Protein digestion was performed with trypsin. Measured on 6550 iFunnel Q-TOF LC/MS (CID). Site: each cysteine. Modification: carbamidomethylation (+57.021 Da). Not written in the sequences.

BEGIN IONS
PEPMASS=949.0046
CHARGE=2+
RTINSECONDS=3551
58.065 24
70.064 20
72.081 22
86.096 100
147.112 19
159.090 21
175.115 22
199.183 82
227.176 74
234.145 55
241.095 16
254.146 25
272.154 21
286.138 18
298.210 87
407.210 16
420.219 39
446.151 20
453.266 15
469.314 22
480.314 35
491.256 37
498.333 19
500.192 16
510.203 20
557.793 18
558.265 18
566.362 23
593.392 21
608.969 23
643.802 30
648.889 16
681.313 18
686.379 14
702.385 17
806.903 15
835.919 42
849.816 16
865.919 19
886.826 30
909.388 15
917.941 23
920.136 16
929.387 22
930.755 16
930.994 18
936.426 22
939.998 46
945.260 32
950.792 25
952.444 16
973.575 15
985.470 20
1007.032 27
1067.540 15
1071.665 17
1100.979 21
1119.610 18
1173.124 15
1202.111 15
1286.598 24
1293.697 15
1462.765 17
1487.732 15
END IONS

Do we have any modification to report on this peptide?
No reportable modification.

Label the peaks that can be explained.
72.081 [imm(V)], 86.096 [imm(L/I)], 147.112 [y1], 159.090 [imm(W)], 199.183 [a2], 227.176 [b2], 234.145 [y2], 298.210 [b3], 420.219 [y3], 480.314 [b5-H2O], 491.256 [y4], 498.333 [b5], 593.392 [b6-H2O], 643.802 [y11^2+], 835.919 [y15^2+], 939.998 [parent-H2O^2+], 985.470 [y8], 1286.598 [y11]

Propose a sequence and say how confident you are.
LIALSIDSVEDHLAWSK [almost certain]

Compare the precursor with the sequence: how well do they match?
m/z (calc) = 949.0069; error = -2.4 ppm.